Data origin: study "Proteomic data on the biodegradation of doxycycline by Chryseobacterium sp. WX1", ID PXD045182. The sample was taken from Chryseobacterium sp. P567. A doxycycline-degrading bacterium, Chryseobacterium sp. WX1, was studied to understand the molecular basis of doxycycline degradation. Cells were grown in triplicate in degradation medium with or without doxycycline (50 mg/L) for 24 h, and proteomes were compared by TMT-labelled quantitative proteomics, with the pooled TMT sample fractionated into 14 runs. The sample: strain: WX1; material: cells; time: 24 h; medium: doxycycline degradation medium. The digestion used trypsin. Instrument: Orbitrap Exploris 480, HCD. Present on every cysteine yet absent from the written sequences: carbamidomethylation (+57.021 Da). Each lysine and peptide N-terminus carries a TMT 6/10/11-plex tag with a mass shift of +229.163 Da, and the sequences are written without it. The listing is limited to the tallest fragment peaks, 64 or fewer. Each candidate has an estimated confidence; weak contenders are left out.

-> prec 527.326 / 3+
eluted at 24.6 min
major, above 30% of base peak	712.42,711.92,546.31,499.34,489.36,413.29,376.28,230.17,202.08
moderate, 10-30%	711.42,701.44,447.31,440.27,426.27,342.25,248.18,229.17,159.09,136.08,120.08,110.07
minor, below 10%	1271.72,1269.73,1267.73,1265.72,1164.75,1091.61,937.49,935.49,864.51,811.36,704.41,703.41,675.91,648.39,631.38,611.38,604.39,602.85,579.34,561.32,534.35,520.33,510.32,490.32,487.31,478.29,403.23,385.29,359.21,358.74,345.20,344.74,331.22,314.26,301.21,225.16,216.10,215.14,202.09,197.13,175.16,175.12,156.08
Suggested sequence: EKYPDLK (confidence 99%)
Modified residues: only the fixed ones
Bond coverage: 6 of 6
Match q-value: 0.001
Precursor neutral mass: 1578.956 Da
Peak labels: 376.28 [y1] | 230.17 [intact tag] | 546.31 [b5^2+] | 489.36 [y2] | 440.27 [b3^2+] | 701.44 [y4] | 136.08 [immonium Y] | 358.74 [b2^2+] | 331.22 [a1] | 359.21 [b1] | 611.38 [y6^2+] | 1091.61 [b5] | 604.39 [y3] | 602.85 [b6^2+] | 864.51 [y5]